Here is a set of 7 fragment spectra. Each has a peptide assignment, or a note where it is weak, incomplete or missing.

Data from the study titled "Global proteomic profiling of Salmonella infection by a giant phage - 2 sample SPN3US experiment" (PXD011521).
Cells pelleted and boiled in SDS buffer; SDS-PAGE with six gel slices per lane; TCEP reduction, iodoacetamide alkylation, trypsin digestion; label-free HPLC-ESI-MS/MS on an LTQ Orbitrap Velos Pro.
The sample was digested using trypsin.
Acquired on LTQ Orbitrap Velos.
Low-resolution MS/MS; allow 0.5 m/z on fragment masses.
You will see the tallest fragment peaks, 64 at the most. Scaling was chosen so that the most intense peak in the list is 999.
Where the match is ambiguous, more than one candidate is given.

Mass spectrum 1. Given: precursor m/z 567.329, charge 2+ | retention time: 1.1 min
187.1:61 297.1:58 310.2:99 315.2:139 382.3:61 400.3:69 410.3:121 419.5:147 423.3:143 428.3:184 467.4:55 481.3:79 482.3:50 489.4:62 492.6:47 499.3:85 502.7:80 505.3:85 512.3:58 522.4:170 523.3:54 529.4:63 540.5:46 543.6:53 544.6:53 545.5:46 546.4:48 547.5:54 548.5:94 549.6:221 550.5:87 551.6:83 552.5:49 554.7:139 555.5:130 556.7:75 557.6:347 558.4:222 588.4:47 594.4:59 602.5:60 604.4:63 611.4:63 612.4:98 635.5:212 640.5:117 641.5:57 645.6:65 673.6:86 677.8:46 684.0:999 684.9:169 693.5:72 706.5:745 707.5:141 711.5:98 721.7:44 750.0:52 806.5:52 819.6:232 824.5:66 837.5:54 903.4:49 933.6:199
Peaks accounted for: {"y2 +YK": 310.2, "y3 +L": 423.3, "y4 +V": 522.4, "y5 +L": 635.5, "y6 +A": 706.5, "y7 +I": 819.6, "y8 +N": 933.6, "y8^2": 467.4, "b3 +[Acetyl]-SAN": 315.2, "b4 +I": 428.3, "b5 +A": 499.3, "b6 +L": 612.4, "b7 +V": 711.5, "b8 +L": 824.5, "y4-17": 505.3, "b3-18": 297.1, "b4-18": 410.3, "b5-18": 481.3, "b6-18": 594.4, "b7-18": 693.5, "b8-18": 806.5, "a4": 400.3, "y4 iso1": 523.3, "y6 iso1": 707.5}
Interpretation: [Acetyl]-SANIALVLYK (0.80)

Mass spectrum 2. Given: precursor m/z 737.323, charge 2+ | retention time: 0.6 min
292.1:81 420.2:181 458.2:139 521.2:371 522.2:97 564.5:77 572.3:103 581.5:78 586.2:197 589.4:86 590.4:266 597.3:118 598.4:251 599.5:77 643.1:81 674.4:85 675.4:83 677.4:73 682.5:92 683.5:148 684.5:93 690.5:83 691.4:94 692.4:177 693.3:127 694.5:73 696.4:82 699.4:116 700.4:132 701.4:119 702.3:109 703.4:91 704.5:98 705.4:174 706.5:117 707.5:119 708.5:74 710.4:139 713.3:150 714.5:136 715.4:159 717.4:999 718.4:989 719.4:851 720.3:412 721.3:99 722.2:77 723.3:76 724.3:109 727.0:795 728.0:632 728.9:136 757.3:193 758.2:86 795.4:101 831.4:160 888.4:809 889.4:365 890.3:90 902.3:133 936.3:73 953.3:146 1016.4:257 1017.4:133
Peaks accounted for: none made
Interpretation: not identified

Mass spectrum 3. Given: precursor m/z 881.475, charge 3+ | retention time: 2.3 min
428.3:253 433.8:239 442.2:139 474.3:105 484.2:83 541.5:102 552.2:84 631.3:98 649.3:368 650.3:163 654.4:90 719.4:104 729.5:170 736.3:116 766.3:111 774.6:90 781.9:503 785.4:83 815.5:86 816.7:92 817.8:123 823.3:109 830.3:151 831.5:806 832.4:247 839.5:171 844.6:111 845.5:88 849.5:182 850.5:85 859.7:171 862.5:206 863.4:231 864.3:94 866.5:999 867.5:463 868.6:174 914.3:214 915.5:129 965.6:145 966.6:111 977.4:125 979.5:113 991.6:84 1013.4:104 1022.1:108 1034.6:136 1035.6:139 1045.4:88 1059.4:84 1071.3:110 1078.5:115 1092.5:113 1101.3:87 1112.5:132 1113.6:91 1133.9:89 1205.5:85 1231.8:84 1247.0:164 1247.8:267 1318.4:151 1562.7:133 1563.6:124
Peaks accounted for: none made
Interpretation: not identified

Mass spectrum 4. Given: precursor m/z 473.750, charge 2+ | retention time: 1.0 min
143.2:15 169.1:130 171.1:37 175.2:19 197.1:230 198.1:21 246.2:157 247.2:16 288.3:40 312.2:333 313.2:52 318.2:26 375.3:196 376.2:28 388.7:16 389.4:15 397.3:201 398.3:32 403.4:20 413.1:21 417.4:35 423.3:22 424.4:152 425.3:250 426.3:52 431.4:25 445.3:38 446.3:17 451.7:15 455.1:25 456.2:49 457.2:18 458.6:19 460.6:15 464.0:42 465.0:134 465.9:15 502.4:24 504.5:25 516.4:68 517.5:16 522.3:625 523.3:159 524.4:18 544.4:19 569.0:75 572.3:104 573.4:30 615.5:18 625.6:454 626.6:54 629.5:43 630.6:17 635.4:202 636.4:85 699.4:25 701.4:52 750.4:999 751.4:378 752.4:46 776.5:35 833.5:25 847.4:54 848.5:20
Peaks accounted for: none made
Interpretation: not identified

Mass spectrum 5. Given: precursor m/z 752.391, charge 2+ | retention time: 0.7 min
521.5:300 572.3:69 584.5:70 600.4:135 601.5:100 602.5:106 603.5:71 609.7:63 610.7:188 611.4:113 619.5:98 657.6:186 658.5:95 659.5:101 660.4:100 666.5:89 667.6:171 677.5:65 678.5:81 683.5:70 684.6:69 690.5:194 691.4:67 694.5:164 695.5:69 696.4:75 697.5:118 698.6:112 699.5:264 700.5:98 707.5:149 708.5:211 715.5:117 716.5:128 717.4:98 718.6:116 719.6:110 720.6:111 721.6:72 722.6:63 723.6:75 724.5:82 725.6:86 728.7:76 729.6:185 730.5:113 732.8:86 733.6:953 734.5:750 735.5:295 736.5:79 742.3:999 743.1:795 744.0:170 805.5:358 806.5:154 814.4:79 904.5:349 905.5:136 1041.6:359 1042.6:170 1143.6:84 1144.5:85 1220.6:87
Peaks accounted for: none made
Interpretation: not identified

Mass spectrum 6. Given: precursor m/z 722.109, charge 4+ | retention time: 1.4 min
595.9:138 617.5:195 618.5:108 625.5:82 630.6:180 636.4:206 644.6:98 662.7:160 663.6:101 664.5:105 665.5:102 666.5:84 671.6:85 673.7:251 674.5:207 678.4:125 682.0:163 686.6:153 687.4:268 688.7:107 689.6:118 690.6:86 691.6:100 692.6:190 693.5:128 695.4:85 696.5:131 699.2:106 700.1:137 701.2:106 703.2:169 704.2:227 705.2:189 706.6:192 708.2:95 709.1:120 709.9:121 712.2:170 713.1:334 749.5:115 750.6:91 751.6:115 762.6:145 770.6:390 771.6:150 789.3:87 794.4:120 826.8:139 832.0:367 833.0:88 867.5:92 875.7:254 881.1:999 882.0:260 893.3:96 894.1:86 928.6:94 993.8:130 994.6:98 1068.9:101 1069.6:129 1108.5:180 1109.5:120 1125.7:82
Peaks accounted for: {"y6": 636.4, "y7 +I": 749.5, "y10 +PDF": 1108.5, "y12^2 +FK": 692.6, "y14^2 +VG": 770.6, "y22^3": 832.0, "b18^3": 713.1, "b19^2 +I": 1125.7, "y10 iso1": 1109.5}
Interpretation: NMFIRPTDEELVGFKPDFIVM[Oxidation]N[Deamidated]GAK (0.90)
PTMs: oxidation on M21 and deamidation on N22 | Elemental formula: C130H201N31O39S2 | Theoretical neutral mass: 2884.4139 Da | Cleavages seen: 6 of 24 | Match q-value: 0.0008

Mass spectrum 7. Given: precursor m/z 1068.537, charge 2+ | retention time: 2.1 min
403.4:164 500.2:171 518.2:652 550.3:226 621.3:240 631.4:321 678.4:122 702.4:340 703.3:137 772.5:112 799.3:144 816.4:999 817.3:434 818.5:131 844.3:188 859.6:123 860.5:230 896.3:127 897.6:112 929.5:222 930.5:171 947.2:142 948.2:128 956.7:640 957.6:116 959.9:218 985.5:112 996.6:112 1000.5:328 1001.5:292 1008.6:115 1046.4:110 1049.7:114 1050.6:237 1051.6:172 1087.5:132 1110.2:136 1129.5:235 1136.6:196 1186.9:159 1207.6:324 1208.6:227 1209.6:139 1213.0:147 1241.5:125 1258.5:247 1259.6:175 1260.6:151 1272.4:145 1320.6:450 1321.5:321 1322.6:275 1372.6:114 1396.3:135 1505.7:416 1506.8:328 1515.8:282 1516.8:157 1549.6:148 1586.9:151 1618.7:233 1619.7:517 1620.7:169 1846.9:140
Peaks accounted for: {"y4": 518.2, "y5 +L": 631.4, "y6 +A": 702.4, "y7 +N": 816.4, "y8 +L": 929.5, "y9 +A": 1000.5, "y10 +E": 1129.5, "y11 +E": 1258.5, "y14 +GSL": 1515.8, "b5": 550.3, "b6 +A": 621.3, "b7 +G": 678.4, "b11": 1136.6, "b12 +A": 1207.6, "b13 +L": 1320.6, "b15 +NA": 1505.7, "b16 +L": 1618.7, "b18 +DL": 1846.9, "y4-18": 500.2, "y7-17": 799.3, "b9-18": 860.5, "y6 iso1": 703.3, "y7 iso1": 817.3, "b12 iso1": 1208.6, "y11 iso1": 1259.6, "b13 iso1": 1321.5, "b15 iso1": 1506.8, "y14 iso1": 1516.8}
Interpretation: EIPQ[Ammonia-loss]VAGSLEEALNALDLDR (0.70)